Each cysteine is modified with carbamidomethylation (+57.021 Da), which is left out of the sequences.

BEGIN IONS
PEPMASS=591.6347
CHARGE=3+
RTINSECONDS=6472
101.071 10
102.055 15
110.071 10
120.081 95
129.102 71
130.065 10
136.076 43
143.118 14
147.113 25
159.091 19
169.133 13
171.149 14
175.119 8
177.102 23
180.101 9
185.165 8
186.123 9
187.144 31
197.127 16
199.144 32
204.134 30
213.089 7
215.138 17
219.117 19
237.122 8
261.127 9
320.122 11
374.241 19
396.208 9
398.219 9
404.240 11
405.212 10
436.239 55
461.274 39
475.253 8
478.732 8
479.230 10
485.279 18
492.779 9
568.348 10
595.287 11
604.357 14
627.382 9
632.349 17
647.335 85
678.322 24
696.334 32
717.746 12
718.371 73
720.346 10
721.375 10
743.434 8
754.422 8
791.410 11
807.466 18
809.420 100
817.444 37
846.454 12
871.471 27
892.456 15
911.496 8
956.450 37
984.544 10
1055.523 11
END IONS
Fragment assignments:
147.113 y1
204.134 y2
374.241 y4
461.274 y5
647.335 y7
718.371 y8
817.444 y9
186.123 b2
595.287 b5
696.334 b6
809.420 b7
405.212 b7^2+
956.450 b8
478.732 b8^2+
1055.523 b9
129.102 y1-H2O
678.322 b6-H2O
791.410 b7-H2O
396.208 b7-H2O^2+
892.456 b8-CH4SO
187.144 int(TL-CO)
197.127 int(TL-H2O)
215.138 int(TL)
261.127 int(LM[+15.9949])
320.122 int(GFD)
102.055 imm(E)
120.081 imm(F)
479.230 b8^2+ iso1
Possible identities:
* KGFDFTLM[+15.9949]VAGESGLGK (confident, 99%)
Elemental formula: C79H125N19O25S
Precursor mass error: +0.4 ppm
Cleavages seen: 11 of 16
Measured neutral mass: 1771.882 Da

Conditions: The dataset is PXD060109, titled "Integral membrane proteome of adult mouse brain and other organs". The analysed material came from Mus musculus. Recorded for this sample: genotype: wild type; material: forebrain; extract: integral membrane fraction (carbonate-extracted); time: adult. Protein digestion was performed with trypsin.